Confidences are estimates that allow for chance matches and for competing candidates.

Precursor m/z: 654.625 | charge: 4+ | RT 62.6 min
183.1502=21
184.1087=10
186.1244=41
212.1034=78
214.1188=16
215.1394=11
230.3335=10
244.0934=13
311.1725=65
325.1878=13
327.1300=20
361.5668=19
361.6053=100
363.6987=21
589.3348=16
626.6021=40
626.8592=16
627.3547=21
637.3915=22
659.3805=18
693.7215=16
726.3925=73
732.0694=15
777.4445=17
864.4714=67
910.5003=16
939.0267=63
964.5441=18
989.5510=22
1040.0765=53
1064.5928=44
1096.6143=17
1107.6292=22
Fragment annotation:
- 589.3348: y5
- 726.3925: y6
- 363.6987: y6^2+
- 939.0267: y16^2+
- 989.5510: y17^2+
- 1040.0765: y18^2+
- 693.7215: y18^3+
- 1096.6143: y19^2+
- 325.1878: b3
- 659.3805: b12^2+
- 1064.5928: b19^2+
- 183.1502: a2
- 311.1725: internal PNV
Assignment: LPNVLTTPIRPDLVNFVHTNLNK
Conf.: fairly confident
Other possibilities: n/a
PTMs: none
Elemental formula: C119H195N33O33
Monoisotopic mass: 2614.4595 Da
Intensity explained: 43%
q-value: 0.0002
Species: Dictyostelium discoideum
Precursor neutral mass: 2614.471 Da
Order not fixed by the main ion series: L1-N3, P8-D12, L13-V17, N20-K23

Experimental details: The sample was taken from Dictyostelium discoideum. Digestion of the proteins employed trypsin. The instrument was Q Exactive, and the fragmentation method was HCD.